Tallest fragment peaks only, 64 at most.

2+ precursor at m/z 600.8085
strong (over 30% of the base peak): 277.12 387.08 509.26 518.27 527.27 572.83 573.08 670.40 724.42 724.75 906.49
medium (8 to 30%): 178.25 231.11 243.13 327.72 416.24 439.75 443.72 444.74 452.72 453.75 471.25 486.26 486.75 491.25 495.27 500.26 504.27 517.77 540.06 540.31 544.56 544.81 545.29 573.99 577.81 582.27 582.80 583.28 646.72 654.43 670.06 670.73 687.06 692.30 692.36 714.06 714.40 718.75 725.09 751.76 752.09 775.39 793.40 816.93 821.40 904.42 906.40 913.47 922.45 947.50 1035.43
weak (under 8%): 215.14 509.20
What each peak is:
- y4, 509.26
- y7 +KEF, 913.47
- b3 +MRK, 416.24
- b4 +E, 545.29
- b5 +F, 692.36
- b6 +T, 793.40
- b7 +L, 906.49
- b7++, 453.75
- b8++ +E, 518.27
- y2-H2O, 277.12
- y4-H2O, 491.25
- b4-H2O, 527.27
- b6-H2O, 775.39
- b7-H2O++, 444.74
Call: MRKEFTLEF
Conf.: very high, 99%
Elemental formula: C55H85N13O15S; Calculated mass: 1199.6009 Da; Error: +1.3 ppm; Backbone bonds with an ion: 7 of 8; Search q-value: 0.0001

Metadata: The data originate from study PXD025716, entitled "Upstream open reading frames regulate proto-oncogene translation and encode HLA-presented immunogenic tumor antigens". This one is from Homo sapiens. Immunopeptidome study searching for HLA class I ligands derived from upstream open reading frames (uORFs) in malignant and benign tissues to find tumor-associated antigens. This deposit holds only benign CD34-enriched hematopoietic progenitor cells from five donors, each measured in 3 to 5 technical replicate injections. Digestion protocol: none (no protease). The peptide ions were fragmented by CID.